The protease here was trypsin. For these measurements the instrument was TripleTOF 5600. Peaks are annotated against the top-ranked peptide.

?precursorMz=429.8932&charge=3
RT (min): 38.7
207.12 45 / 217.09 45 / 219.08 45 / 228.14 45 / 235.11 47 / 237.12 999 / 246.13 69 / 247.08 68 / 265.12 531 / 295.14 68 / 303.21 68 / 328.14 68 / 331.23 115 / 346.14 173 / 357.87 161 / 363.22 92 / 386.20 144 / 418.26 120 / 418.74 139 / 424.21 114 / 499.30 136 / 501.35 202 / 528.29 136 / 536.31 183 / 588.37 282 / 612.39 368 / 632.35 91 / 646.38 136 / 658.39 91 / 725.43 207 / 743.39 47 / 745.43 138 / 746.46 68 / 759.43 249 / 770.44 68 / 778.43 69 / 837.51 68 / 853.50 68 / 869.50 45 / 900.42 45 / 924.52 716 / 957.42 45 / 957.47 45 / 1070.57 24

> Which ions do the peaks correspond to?
y3 331.23; y5 501.35; y6 588.37; y7 725.43; y7²⁺ 363.22; y8 853.50; y9 924.52; y10²⁺ 536.31; y10³⁺ 357.87; b9 957.42; y8-NH3²⁺ 418.74; b3-H2O 346.14; precursor-NH3³⁺ 424.21

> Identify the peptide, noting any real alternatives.
ESFAQHSGLALK - 99%